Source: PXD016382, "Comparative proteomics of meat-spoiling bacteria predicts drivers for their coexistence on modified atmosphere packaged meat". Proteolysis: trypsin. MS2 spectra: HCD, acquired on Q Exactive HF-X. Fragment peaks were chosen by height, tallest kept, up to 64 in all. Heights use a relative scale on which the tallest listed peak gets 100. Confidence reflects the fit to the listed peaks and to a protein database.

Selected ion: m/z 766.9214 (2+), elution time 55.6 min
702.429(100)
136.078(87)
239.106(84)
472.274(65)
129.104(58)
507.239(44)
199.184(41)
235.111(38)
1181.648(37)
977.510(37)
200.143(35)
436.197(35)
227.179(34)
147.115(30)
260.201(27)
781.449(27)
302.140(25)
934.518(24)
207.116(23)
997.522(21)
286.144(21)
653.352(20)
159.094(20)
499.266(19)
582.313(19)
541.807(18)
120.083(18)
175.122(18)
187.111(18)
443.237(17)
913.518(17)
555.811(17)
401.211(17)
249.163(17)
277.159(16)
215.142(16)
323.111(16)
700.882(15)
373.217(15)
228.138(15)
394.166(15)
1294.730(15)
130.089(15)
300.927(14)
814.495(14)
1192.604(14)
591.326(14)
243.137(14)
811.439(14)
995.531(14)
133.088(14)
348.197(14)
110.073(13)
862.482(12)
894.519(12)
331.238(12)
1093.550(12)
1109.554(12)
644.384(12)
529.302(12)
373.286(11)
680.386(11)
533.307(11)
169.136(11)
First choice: VSDVKPGQWLAIYG
Assignment confidence: moderate
Close rivals: VSDVKPGQWIAIYG (very weak)
Leucine and isoleucine cannot be told apart here.
Assigned peaks for the leading candidate: Imm-Y 136.078; y2 239.106; b11 1181.648; b3 302.140; b9 997.522; internal PGQWLA 653.352; Imm-W 159.094; b9(2+) 499.266; b11-H2O(2+) 582.313; b2 187.111; b10(2+) 555.811; b4 401.211; b12 1294.730; b11(2+) 591.326; b8 811.439; internal AIY 348.197; b5 529.302